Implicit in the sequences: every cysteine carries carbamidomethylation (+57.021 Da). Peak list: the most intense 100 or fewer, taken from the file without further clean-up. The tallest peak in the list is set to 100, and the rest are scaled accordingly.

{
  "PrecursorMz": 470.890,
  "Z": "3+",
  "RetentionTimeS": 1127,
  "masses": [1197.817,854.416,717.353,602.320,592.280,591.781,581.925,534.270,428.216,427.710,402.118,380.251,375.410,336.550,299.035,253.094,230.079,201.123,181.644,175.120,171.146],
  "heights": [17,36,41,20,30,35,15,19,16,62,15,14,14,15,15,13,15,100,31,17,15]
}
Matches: {"DLDNVHDENIAR": "99%"}
Mods: none
Intensity explained: 73%
Bonds covered: 6 of 11
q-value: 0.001
Protein: Uncharacterized peptidase YFR006W (YFR006W, P43590)
Labelled peaks: y1+ at 175.120, a2+ at 201.123, int(DN) at 230.079, int(HD) at 253.094, y7++ at 427.710, int(ENIA) at 428.216, y9++ at 534.270, y10++ at 591.781, y10++ isotope at 592.280, y5+ at 602.320, y6+ at 717.353, y7+ at 854.416

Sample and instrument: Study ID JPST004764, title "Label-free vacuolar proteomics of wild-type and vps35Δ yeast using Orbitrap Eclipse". The sample under study is from Saccharomyces cerevisiae. The study asks which proteins, especially retromer cargoes, accumulate in the vacuole when the retromer subunit Vps35 is missing. Vacuoles were isolated from wild-type and vps35 deletion budding yeast grown to stationary phase and compared by label-free proteomics. The sample: strain: BY4741; material: isolated vacuoles; genotype: wild type; time: stationary phase. Digest: trypsin. Data were collected with HCD fragmentation on Orbitrap Eclipse.